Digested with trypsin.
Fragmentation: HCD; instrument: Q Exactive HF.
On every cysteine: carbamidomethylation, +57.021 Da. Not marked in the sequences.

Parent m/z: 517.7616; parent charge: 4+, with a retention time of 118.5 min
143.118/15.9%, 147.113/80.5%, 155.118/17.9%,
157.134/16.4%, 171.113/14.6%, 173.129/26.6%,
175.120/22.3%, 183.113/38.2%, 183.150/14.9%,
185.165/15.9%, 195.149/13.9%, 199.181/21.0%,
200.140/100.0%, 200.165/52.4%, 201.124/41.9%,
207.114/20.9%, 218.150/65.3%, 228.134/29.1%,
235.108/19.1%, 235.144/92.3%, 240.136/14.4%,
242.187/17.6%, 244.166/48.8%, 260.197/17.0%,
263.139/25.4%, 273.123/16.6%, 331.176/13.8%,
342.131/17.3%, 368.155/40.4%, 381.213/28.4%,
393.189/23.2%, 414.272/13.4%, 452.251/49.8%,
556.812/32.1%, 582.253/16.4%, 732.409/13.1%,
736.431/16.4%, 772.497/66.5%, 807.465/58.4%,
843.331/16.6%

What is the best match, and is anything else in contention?
* TEHVDM[Oxidation]NLLRDYIAYAK	0.99

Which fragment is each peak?
y1 at 147.113 | y2 at 218.150 | y3 at 381.213 | y4 at 452.251 | y9^2 at 556.812 | b3 at 368.155 | b5 at 582.253 | b7 at 843.331 | y2-18 at 200.140 | y2-17 at 201.124

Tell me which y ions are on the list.
y1, y2, y3, y4 and y9.